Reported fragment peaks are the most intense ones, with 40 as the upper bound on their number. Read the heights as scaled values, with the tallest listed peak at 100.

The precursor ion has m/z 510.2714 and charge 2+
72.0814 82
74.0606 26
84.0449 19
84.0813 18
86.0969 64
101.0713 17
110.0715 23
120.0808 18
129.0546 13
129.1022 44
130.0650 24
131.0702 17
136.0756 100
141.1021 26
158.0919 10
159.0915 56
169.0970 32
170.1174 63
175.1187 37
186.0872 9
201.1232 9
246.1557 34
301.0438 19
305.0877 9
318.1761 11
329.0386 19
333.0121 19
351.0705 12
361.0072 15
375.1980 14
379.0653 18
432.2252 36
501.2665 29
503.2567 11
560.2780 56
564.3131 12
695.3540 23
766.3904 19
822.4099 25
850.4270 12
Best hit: GVPAMFVNGK - high, 95%
Mods: none; Precursor mass error: +1.2 ppm; Matched intensity: 26%; Bond coverage: 5 of 9; Neutral mass: 1018.528 Da; Peptide ends: one end was not made by the enzyme; Order taken from the database: G1-V2, F6-V7, N8-K10
Assignments: 318.18 -> y3, 564.31 -> y5, 695.35 -> y6, 766.39 -> y7, 432.23 -> y8^2+, 129.10 -> a2, 501.27 -> p-18^2+, 72.08 -> Imm-V, 84.08 -> Imm-K-17, 120.08 -> Imm-F

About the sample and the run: Proteins were cut into peptides with trypsin. Measured on Q Exactive HF (HCD).